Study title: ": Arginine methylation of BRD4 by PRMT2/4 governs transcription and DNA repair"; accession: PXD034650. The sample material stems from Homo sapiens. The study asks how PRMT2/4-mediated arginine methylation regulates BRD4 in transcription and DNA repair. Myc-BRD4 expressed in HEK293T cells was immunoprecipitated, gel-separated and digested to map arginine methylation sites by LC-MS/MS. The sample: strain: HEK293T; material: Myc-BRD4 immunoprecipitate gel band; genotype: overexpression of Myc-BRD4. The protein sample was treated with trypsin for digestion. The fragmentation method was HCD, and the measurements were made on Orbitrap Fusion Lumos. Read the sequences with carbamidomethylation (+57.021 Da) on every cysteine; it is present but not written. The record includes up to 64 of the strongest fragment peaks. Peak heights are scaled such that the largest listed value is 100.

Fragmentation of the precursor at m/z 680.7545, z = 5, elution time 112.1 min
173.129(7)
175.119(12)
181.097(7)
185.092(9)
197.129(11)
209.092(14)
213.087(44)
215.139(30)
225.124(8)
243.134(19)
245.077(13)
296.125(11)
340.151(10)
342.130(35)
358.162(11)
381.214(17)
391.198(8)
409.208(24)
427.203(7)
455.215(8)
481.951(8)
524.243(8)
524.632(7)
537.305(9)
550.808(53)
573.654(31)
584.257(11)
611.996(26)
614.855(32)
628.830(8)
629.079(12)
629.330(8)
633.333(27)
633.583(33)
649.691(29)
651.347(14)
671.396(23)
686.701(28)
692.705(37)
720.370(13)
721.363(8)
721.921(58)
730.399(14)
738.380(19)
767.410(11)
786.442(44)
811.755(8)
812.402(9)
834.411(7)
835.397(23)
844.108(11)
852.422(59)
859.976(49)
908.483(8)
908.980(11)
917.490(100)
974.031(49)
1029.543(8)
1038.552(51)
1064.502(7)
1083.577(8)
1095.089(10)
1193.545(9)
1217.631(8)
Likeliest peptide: EPSLKNSNPDEIEIDFETLKPSTLRELER
Confidence: almost certain
Alternatives: none found
Modified residues: none
Calculated monoisotopic mass: 3398.7205 Da
Matched intensity: 81%
Cleavages seen: 14 of 28
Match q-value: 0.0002
Protein match: Bromodomain-containing protein 4 (BRD4, O60885)
Residues: 641-669
Protein's organism: Homo sapiens
Order taken from the database: E1-S3, L4-N8, D10-E11, P21-E28
Peaks accounted for: y1 175.119 | PS internal 185.092 | TL-H2O internal 197.129 | b2-H2O 209.092 | PD internal 213.087 | TL internal 215.139 | EI-H2O internal 225.124 | EI internal 243.134 | DE internal 245.077 | b3-H2O 296.125 | DEI-H2O internal 340.151 | PDE internal 342.130 | DEI internal 358.162 | b4-H2O 409.208 | b8-NH3²⁺ 427.203 | PDEI internal 455.215 | y13³⁺ 524.632 | b5-H2O 537.305 | y9²⁺ 550.808 | y14³⁺ 573.654 | PDEIE internal 584.257 | y15³⁺ 611.996 | y10²⁺ 614.855 | y16³⁺ 649.691 | b6-H2O 651.347 | y11²⁺ 671.396 | y17³⁺ 692.705 | y12²⁺ 721.921 | y18³⁺ 730.399 | b7-H2O 738.380 | y13²⁺ 786.442 | y20³⁺ 811.755 | y21³⁺ 844.108 | b8-H2O 852.422 | y14²⁺ 859.976 | y15-H2O²⁺ 908.483 | y15-NH3²⁺ 908.980 | y15²⁺ 917.490 | y16²⁺ 974.031 | y26³⁺ 1029.543 | y17²⁺ 1038.552 | b10-H2O 1064.502 | y9-NH3 1083.577 | y18²⁺ 1095.089 | b11-H2O 1193.545